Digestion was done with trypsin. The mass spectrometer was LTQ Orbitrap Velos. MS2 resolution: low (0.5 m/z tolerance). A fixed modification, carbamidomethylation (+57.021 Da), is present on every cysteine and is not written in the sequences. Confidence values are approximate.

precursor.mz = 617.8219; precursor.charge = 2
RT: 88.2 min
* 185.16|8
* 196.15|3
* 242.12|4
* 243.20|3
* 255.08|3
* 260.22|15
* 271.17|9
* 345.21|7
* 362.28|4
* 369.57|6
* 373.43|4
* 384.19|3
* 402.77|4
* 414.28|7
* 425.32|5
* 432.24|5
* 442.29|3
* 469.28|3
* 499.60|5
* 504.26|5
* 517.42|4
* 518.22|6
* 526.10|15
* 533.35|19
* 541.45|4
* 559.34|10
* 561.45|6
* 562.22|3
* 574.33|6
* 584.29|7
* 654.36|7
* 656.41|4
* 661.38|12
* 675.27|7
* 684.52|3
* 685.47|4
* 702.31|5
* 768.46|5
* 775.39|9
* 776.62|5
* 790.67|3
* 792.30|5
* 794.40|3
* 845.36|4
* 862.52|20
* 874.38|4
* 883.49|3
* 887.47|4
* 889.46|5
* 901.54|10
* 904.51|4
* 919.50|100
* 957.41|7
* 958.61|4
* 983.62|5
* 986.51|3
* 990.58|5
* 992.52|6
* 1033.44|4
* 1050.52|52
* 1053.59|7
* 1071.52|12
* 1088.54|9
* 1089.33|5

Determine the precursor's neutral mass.
Neutral mass: 1233.629 Da; formula: (m/z − 1.00728) × 2.

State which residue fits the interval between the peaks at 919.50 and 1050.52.
Gap 131.02: methionine (M), residue mass 131.04.

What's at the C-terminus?
K (lysine).

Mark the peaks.
b2 at 185.16, y2 at 260.22, a4 at 345.21, y3 at 373.43, b5-H2O at 442.29, y9 2+ at 526.10, y4 at 533.35, b6 at 574.33, y5 at 661.38, b7 at 702.31, y6 at 775.39, y7 at 862.52, y8-H2O at 901.54, y8 at 919.50, b9-H2O at 957.41, b9-H2O isotope at 958.61, y9 at 1050.52, b10-NH3 at 1071.52, b10 at 1088.54

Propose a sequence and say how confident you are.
{"LAMGSNQCLLK": "99%"}

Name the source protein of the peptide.
Papain cysteine protease family protein (CGC20_8610, A0A504X9P1), residues 323 to 333 (shared; other genes: 4).

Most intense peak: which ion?
The peak at m/z 919.50 belongs to y8, i.e. the last 8 residues (GSNQCLLK), charge 1+.

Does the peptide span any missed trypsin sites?
No.

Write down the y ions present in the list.
y2, y3, y4, y5, y6, y7, y8 and y9.